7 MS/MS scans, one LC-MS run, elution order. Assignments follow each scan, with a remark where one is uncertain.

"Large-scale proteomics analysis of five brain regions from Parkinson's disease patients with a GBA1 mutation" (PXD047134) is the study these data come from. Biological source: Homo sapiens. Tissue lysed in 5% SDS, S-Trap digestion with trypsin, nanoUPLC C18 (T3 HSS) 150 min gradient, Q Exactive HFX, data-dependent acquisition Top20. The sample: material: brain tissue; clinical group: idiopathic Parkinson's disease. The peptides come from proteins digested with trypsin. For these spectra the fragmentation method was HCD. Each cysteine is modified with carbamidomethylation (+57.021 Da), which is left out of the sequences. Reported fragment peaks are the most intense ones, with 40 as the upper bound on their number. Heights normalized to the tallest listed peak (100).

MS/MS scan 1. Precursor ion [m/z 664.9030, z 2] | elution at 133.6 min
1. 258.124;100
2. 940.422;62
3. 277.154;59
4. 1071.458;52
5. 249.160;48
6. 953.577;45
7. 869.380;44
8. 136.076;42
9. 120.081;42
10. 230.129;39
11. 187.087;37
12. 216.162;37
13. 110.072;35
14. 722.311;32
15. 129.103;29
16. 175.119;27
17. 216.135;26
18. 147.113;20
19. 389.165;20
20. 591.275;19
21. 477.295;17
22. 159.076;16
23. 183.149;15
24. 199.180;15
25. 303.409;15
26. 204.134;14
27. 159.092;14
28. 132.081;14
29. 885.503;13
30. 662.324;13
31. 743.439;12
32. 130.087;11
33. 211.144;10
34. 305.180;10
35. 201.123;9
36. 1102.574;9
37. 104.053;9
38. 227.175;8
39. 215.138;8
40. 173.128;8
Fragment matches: {"y1 +K": 147.11, "y6": 743.44, "y8 +PL": 953.58, "y8 2+": 477.30, "b2 +YL": 277.15, "y1-H2O": 129.10, "y1-NH3": 130.09, "a2": 249.16, "Y immonium": 136.08}
Proposed peptides:
* YLVPLLQQQVK, 90%
Molecular formula: C63H105N15O16
Cleavages seen: 4 of 10
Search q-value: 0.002
Residues the ladder does not order: Y1-L2, P4-L5, L6-V10
Probable second peptide in the scan: AWMAFMSEAER, charge 2, m/z 664.79; its peaks: y1 175.12, b2 258.12, b3 389.17, y5 591.28, y6 722.31, y7 869.38, y8 940.42, y9 1071.46

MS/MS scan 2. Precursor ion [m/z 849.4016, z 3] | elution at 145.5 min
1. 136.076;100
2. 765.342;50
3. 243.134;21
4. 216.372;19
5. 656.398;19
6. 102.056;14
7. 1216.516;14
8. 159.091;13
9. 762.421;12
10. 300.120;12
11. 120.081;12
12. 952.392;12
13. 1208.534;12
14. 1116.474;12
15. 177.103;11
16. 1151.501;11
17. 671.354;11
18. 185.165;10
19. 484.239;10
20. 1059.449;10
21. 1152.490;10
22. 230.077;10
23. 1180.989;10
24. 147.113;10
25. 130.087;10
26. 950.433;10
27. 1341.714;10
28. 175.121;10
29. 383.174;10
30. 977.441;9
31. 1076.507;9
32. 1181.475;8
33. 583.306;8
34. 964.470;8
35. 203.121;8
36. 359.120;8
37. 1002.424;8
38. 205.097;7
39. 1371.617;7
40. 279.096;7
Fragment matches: {"y1 +K": 147.11, "y6": 762.42, "y8 +DS": 964.47, "y10 +DE": 1208.53, "y11 +Y": 1371.62, "b8": 977.44, "b9 +V": 1076.51, "y1-NH3": 130.09, "a2": 185.17, "internal DSP": 300.12, "E immonium": 102.06, "Y immonium": 136.08}
Proposed peptides:
* LVEYDIDEVVYDEDSPYQNIK, 90%
Molecular formula: C114H168N24O42
Cleavages seen: 7 of 20
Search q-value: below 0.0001
Residues the ladder does not order: L1-E8, D12-E13, D14-S15, P16-I20

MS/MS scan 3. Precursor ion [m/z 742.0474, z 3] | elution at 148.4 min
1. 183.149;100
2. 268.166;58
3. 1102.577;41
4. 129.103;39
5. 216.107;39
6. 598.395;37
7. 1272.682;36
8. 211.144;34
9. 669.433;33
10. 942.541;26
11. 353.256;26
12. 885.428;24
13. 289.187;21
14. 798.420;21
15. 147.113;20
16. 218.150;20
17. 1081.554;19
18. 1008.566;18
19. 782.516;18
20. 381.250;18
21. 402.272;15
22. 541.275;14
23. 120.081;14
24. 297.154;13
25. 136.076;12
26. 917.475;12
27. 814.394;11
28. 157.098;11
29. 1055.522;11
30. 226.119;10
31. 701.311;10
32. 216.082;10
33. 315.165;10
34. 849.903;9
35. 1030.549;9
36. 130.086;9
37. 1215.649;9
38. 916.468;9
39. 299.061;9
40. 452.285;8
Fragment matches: {"y1 +K": 147.11, "b2 +GV": 157.10, "b4 +SA": 315.17, "y1-NH3": 130.09, "b3-H2O": 226.12, "b4-H2O": 297.15, "a2": 129.10, "Y immonium": 136.08}
Proposed peptides:
* GVSAIVYMVDAADQEKIEASK, 60%

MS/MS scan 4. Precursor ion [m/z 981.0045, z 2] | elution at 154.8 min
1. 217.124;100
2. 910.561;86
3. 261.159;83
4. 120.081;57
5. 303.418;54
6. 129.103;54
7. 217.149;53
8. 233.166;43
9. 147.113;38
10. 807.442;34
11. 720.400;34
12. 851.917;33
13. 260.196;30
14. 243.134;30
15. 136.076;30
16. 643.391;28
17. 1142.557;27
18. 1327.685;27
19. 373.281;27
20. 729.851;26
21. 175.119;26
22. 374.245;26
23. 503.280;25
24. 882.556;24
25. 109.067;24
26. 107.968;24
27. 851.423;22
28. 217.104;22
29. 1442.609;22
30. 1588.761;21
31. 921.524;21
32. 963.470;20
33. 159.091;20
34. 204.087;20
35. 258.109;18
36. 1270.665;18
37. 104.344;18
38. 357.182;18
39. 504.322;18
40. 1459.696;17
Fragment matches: {"y1 +K": 147.11, "y2 +L": 260.20, "y3 +I": 373.28, "y4 +M": 504.32, "y9": 1142.56, "y10 +K": 1270.67, "y11 +G": 1327.69, "y12 2+ +M": 729.85, "b2 +FL": 261.16, "b3 +L": 374.25, "b4 +E": 503.28, "b14 2+": 851.42, "y1-H2O": 129.10, "a2": 233.17, "F immonium": 120.08, "W immonium": 159.09, "b14 2+ 13C": 851.92}
Proposed peptides:
* FLLEMGKHDEAWMILK, 99%
Molecular formula: C91H141N21O23S2
Cleavages seen: 10 of 15
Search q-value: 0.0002
Residues the ladder does not order: F1-L2, H8-W12

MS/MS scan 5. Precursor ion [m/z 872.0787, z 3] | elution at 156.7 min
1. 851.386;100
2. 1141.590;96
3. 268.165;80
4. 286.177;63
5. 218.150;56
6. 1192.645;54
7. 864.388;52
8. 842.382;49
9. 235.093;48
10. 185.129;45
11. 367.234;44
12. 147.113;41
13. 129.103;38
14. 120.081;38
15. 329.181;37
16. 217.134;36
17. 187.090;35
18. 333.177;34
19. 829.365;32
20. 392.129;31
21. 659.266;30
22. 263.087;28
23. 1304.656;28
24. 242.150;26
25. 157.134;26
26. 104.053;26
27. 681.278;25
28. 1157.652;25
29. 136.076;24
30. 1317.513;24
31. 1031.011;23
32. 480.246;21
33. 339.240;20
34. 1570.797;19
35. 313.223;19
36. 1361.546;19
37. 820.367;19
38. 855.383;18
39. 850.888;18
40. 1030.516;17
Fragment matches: {"y10": 1192.65, "y13 +SYQ": 1570.80, "y18 2+": 1030.52, "b2 +MM": 263.09, "b3 +E": 392.13, "a2": 235.09, "internal PLG": 268.17, "M immonium": 104.05, "F immonium": 120.08, "Y immonium": 136.08, "y18 2+ 13C": 1031.01}
Proposed peptides:
* MMEYGTTMVSYQPLGDKVNFFR, 60%

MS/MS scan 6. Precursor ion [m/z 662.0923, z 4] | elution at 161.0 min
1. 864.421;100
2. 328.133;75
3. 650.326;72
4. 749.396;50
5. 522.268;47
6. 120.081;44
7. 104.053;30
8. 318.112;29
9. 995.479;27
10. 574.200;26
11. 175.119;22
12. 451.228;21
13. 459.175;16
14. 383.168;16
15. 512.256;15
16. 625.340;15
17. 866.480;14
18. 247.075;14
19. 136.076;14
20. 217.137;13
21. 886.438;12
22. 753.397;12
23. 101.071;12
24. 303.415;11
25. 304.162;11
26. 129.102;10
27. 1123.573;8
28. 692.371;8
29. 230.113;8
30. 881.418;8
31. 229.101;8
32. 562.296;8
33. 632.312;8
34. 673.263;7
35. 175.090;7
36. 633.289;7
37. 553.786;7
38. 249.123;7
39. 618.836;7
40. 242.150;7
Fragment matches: {"y1 +R": 175.12, "y4 +EHA": 512.26, "y5 +L": 625.34, "y6 +Q": 753.40, "y7 +L": 866.48, "y9 +QE": 1123.57, "y9 2+": 562.30, "y10 2+ +L": 618.84, "y11 2+ +F": 692.37, "b7": 886.44, "y9-NH3 2+": 553.79, "internal LEHA": 451.23, "Q immonium": 101.07, "F immonium": 120.08, "Y immonium": 136.08}
Proposed peptides:
* KHLNYTEFTQFLQELQLEHAR, 90%
Molecular formula: C120H181N33O35
Cleavages seen: 9 of 20
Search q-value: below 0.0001
Residues the ladder does not order: K1-E7, F8-Q10, Q13-E14, E18-A20

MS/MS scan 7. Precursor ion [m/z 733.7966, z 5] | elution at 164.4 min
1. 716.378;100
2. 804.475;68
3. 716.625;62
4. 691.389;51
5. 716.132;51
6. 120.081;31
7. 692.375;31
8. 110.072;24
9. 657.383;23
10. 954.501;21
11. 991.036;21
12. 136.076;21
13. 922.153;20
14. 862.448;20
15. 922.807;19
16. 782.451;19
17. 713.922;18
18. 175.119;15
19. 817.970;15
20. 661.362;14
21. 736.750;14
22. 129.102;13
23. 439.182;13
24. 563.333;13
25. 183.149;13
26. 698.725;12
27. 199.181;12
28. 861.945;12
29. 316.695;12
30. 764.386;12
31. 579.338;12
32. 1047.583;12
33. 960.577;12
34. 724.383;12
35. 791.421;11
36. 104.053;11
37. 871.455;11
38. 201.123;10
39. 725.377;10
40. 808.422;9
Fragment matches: {"y1 +R": 175.12, "y5 2+": 316.70, "y10 2+": 579.34, "y12 2+ +GV": 657.38, "y13 2+ +L": 713.92, "y14 2+ +H": 782.45, "y15 2+ +A": 817.97, "y18 2+ +TNM": 991.04, "y19 2+ +I": 1047.58, "y19 3+": 698.73, "y25 3+": 922.15, "y26 3+ +P": 954.50, "b5": 563.33, "b6 +Q": 691.39, "b7 +I": 804.48, "a2": 199.18, "internal VT": 201.12, "internal PPED": 439.18, "M immonium": 104.05, "H immonium": 110.07}
Proposed peptides:
* LIQHAQIPPEDSEIITNMAHLGVPIVTDSTLRR, 90%
Molecular formula: C160H266N46O50S
Cleavages seen: 13 of 32
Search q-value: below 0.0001
Residues the ladder does not order: L1-A5, P9-I14, T16-M18, G22-V23, P24-D28, S29-R32